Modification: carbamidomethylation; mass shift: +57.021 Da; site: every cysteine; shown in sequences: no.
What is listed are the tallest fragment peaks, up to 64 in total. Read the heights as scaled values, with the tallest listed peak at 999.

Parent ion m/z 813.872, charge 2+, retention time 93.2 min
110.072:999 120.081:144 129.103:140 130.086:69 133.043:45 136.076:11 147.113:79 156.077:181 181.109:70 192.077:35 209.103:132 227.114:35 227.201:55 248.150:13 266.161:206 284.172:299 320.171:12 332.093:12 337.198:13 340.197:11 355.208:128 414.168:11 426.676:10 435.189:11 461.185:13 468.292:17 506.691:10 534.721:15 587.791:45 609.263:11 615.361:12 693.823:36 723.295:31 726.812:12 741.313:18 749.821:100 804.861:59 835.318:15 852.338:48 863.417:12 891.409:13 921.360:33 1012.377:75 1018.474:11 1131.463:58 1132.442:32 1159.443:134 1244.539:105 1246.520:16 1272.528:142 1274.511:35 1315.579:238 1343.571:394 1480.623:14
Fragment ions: immonium H 110.072 | immonium F 120.081 | y1-H2O+ 129.103 | y1-NH3+ 130.086 | immonium C(cam) 133.043 | y1+ 147.113 | internal AH-CO 181.109 | internal AH 209.103 | y2-H2O+ 266.161 | y2+ 284.172 | y3-H2O+ 337.198 | y3+ 355.208 | b7++ 426.676 | y4+ 468.292 | b8++ 506.691 | y9++ 587.791 | b5+ 609.263 | y5+ 615.361 | y11++ 693.823 | precursor-H2O++ 804.861 | b7-NH3+ 835.318 | b7+ 852.338 | b8+ 1012.377 | y8+ 1018.474 | b9+ 1159.443 | a10+ 1244.539 | b10+ 1272.528 | b11+ 1343.571 | b12+ 1480.623
Proposed peptide: [Gln->pyro-Glu]-QEPDRNECFLAHK
Confidence: secure
Competing matches: -
Modified residues: cyclisation to pyroglutamate on the N-terminus
Monoisotopic mass: 1625.7256 Da
Bond coverage: 9 of 12
Measured neutral mass: 1625.729 Da

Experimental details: The sample was prepared from Canis lupus familiaris. Sample conditions: material: serum; extract: SCX elution 100 mM NH4HCO3. The protein sample was treated with trypsin for digestion. Spectrometer: Q Exactive.